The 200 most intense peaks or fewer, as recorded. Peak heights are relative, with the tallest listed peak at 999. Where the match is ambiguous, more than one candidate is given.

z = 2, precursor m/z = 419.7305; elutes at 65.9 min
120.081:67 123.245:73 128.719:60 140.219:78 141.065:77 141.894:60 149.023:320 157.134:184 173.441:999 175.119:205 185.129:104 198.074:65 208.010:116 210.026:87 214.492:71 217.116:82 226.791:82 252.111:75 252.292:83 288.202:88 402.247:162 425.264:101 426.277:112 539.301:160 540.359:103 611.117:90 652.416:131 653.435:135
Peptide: LGEHNLR, 95%
Monoisotopic mass: 837.4457 Da; Mass error: +0.9 ppm; Share of listed intensity explained: 15%; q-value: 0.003; Residues whose order the peaks leave open: L1-E3
Ions assigned: 175.12 (y1), 288.20 (y2), 402.25 (y3), 539.30 (y4)

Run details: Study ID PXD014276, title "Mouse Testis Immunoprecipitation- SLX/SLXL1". The material is from Mus musculus. Proteins were cut into peptides with trypsin. Tandem mass spectra were obtained by HCD.